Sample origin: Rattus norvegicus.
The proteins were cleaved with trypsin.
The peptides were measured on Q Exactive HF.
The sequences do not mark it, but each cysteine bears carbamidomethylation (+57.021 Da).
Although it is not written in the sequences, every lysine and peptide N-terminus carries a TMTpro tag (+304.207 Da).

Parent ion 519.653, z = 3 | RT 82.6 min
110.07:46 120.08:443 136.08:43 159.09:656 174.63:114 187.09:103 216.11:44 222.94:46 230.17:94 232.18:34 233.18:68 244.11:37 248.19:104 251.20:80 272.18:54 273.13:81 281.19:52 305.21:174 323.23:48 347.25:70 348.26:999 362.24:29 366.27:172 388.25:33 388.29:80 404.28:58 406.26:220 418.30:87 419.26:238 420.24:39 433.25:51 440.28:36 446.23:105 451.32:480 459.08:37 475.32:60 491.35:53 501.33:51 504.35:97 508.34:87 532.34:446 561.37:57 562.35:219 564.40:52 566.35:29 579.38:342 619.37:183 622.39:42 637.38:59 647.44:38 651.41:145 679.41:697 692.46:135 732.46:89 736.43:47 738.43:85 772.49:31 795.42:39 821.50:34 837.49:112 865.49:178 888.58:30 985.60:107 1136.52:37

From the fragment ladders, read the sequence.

With a charge of 3+, the precursor at m/z 519.653 amounts to 1555.937 Da as a neutral molecule.

y ladder (C-terminus first), start = water + proton (19.018):
y1 451.32: +432.30 = K(+304.21)
y2 579.38: +128.06 = Q
y3 692.46: +113.08 = L/I
What is left from the last y ion to MH+: 864.48 = an open gap

The b ladder begins at 1.007 (a proton) and is read from the N-terminus:
b1 419.26: +418.25 = N with the terminal +304.21
b2 532.34: +113.08 = L/I
b3 679.41: +147.07 = F
b4 865.49: +186.08 = W
(MH+ - H2O) less the final b ion: 673.44 = an open gap

The peptide NLFWIQK is the match, with a theoretical mass of 1555.937 Da. The ladders do not distinguish L from I.

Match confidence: 0.99
Peak assignments: y1 (451.32); y2 (579.38); y3 (692.46); b1 (419.26); b2 (532.34); b3 (679.41); b4 (865.49); y2-H2O (561.37); y2-NH3 (562.35); a2 (504.35); a3 (651.41); a4 (837.49); imm. F (120.08); imm. W (159.09); cleaved tag (305.21)